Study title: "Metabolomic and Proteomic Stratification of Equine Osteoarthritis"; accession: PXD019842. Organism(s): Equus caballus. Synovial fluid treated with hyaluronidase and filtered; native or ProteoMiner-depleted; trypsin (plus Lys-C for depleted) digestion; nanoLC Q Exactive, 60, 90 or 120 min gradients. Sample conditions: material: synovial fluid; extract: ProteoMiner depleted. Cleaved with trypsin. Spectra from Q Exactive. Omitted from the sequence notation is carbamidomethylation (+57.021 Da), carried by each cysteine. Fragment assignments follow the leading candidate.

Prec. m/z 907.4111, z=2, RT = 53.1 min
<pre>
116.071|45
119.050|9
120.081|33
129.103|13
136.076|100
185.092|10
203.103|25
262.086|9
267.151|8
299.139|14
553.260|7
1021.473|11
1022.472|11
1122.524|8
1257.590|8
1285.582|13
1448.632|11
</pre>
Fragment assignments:
mz,ion
116.071,y1 +P
203.103,y2 +S
1021.473,b8
1122.524,b9 +T
1285.582,b10 +Y
1448.632,b11 +Y
185.092,y2-H2O
553.260,b9-NH3²⁺
267.151,a2
1257.590,a10
120.081,F immonium
136.076,Y immonium
1022.472,b8 iso1
Peptide matches:
1) FFTREPQDTYYYSP, fairly confident, 90%
Modifications: none
Molecular formula: C86H112N18O26
Share of listed intensity explained: 87%
Bond coverage: 6 of 13
From protein: Clusterin (CLU, Q29482)
Location: 194-207
Taxon: Equus caballus
Neutral mass: 1812.808 Da
Specificity: one end was not made by the enzyme